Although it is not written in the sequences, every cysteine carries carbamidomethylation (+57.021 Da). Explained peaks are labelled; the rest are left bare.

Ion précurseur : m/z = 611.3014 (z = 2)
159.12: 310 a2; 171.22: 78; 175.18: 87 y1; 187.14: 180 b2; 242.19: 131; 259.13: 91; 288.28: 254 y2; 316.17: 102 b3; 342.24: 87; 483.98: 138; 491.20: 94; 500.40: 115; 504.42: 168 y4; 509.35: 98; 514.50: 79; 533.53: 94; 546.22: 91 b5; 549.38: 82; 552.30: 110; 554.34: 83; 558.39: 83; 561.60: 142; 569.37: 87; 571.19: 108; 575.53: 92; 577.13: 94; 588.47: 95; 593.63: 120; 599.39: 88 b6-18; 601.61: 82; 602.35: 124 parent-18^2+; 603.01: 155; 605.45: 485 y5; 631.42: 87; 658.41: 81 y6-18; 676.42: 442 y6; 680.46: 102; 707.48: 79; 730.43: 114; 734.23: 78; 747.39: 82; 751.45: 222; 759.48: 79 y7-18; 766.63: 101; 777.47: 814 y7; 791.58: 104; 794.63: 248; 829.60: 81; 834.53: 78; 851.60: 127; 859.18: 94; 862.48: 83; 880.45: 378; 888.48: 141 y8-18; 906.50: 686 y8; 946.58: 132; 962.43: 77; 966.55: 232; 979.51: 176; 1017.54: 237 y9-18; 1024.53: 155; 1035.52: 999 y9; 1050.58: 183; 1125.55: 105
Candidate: SVEETATTDLR - 0.99
Modifications: none; Calculated monoisotopic mass: 1220.5885 Da; Error: -0.2 ppm; Bond coverage: 8 of 10; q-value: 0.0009; Precursor neutral mass: 1220.588 Da; Residues whose order the peaks leave open: S1-V2, T8-D9

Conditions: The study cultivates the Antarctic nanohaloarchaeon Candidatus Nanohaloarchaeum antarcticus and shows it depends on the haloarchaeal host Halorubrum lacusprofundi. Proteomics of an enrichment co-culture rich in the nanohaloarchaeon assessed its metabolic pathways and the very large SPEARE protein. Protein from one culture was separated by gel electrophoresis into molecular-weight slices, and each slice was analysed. Recorded for this sample: run type: fraction series; organism: Candidatus Nanohaloarchaeum antarcticus with Halorubrum lacusprofundi (enrichment co-culture); material: cells (whole cell protein extract); extract: SDS-PAGE gel slice, in-gel trypsin digest; fraction: gel slice below 52 kDa. Proteolytic enzyme: trypsin. Note that the instrument was Orbitrap Fusion Lumos. Fragments were measured at unit resolution, so match them within 0.5 m/z.